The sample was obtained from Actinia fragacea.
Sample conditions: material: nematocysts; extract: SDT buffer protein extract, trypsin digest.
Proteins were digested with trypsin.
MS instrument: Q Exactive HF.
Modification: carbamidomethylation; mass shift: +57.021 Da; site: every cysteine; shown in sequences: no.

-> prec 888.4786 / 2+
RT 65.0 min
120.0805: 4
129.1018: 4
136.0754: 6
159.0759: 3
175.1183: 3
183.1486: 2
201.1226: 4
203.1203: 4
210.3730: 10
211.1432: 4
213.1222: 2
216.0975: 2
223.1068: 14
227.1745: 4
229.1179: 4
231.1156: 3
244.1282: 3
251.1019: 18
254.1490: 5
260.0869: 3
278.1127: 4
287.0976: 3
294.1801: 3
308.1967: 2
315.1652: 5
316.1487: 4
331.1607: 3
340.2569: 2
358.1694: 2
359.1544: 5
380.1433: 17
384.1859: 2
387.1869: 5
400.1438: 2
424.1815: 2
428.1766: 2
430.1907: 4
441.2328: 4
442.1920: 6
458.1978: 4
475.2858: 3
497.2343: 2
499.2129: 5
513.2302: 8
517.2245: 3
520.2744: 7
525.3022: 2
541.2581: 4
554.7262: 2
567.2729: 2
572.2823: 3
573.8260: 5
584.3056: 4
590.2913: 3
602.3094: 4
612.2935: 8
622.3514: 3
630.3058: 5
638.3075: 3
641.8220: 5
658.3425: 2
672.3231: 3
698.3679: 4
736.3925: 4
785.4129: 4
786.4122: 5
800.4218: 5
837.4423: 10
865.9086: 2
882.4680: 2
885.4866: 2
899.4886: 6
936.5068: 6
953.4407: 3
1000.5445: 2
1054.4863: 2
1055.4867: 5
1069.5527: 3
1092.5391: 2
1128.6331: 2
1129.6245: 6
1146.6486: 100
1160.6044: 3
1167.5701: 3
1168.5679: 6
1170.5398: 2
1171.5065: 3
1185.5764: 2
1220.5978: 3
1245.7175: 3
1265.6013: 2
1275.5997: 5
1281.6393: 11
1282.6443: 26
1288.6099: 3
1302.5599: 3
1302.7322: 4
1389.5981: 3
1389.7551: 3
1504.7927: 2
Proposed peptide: ASIDSGVPLVTNFQVTK
Conf.: 99%
Mods: none | Calculated mass: 1774.9465 Da | Backbone bonds with an ion: 12 of 16 | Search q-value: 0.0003 | Source protein: Carbamoyl phosphate synthase arginine-specific large chain (LOC116288266, A0A6P8H606) | Residues: 947-963 | Precursor neutral mass: 1774.943 Da | Order taken from the database: A1-S2, Q14-K17
Ions assigned: 475.29 = y4 | 622.35 = y5 | 736.39 = y6 | 837.44 = y7 | 936.51 = y8 | 525.30 = y9 2+ | 1146.65 = y10 | 573.83 = y10 2+ | 1245.72 = y11 | 1302.73 = y12 | 1389.76 = y13 | 1504.79 = y14 | 159.08 = b2 | 387.19 = b4 | 630.31 = b7 | 129.10 = y1-H2O | 1128.63 = y10-H2O | 1129.62 = y10-NH3 | 254.15 = b3-H2O | 513.23 = b6-H2O | 612.29 = b7-H2O | 602.31 = a7 | 244.13 = internal SGV | 260.09 = internal DSG | 315.17 = internal VTN | 316.15 = internal SID | 359.15 = internal DSGV | 120.08 = Imm-F